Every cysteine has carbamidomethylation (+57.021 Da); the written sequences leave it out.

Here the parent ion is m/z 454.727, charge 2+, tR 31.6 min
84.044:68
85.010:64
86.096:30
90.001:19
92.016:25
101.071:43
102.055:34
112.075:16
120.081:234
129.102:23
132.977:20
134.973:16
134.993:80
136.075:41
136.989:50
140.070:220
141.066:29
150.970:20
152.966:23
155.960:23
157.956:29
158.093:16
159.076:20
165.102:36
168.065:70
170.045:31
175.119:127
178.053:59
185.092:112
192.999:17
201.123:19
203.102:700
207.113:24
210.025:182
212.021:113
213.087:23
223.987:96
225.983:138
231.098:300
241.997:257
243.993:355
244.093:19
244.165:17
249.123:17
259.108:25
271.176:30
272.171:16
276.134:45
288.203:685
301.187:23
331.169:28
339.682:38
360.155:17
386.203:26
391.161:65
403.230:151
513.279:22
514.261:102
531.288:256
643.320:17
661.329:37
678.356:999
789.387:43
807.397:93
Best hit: TEFQDLR (confident)
Mods: none
Chemical formula: C39H61N11O14
Intensity explained: 64%
Bond coverage: 6 of 6
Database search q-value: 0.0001
Precursor neutral mass: 907.439 Da
Stretches of unproven order: none
Interpreted peaks: 84.044 = Imm-E-H2O; 86.096 = Imm-L/I; 101.071 = Imm-Q; 102.055 = Imm-E; 120.081 = Imm-F; 158.093 = y1-NH3; 175.119 = y1; 203.102 = a2; 213.087 = b2-H2O; 231.098 = b2; 244.093 = internal QD; 271.176 = y2-NH3; 276.134 = internal FQ; 288.203 = y2; 331.169 = y5-NH3^2; 339.682 = y5^2; 360.155 = b3-H2O; 386.203 = y3-NH3; 391.161 = internal FQD; 403.230 = y3; 513.279 = y4-H2O; 514.261 = y4-NH3; 531.288 = y4; 661.329 = y5-NH3; 678.356 = y5; 789.387 = y6-H2O; 807.397 = y6

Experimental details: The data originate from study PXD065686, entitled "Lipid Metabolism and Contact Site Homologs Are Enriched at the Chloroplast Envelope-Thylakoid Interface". Sample source (organism): Lathyrus oleraceus. Sample details: material: chloroplast membrane fraction; extract: sucrose gradient membrane fraction, in-gel tryptic digest. The peptides come from proteins digested with trypsin. The measurements were made on Orbitrap Eclipse.